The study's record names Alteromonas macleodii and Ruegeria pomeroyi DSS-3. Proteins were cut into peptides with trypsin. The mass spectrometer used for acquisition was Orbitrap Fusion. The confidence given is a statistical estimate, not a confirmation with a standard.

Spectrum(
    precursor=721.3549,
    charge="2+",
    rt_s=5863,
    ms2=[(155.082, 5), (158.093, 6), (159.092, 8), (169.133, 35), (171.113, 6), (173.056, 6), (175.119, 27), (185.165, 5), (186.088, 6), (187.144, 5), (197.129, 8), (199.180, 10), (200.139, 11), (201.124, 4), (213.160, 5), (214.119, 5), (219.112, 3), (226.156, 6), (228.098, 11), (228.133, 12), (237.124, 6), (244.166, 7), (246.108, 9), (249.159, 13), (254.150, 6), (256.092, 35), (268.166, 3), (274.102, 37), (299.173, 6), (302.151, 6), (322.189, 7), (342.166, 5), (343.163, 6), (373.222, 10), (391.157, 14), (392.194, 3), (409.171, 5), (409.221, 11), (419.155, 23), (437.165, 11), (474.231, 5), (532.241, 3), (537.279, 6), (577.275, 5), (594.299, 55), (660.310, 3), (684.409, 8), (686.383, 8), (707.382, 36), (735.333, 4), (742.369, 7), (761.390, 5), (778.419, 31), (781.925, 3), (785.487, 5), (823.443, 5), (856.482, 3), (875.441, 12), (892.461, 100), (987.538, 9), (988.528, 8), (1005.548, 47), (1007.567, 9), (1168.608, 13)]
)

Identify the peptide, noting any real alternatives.
DGTYINALGQSFR
Certainty: 99%
Competing matches: none

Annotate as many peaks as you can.
158.093 is y1-NH3; 171.113 is internal-LG; 173.056 is b2; 175.119 is y1; 186.088 is internal-NA; 200.139 is internal-IN-CO; 228.133 is internal-IN; 246.108 is a3; 256.092 is b3-H2O; 274.102 is b3; 299.173 is internal-INA; 322.189 is y2; 392.194 is y3-NH3; 409.171 is a4; 409.221 is y3; 419.155 is b4-H2O; 437.165 is b4; 532.241 is b5-H2O; 537.279 is y4; 577.275 is y5-NH3; 594.299 is y5; 707.382 is y6; 735.333 is b7; 761.390 is y7-NH3; 778.419 is y7; 875.441 is y8-NH3; 892.461 is y8; 987.538 is y9-H2O; 988.528 is y9-NH3; 1005.548 is y9; 1168.608 is y10

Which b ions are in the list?
b2, b3, b4 and b7.

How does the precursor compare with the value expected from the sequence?
theoretical_mz=721.3571; error=-3.1 ppm.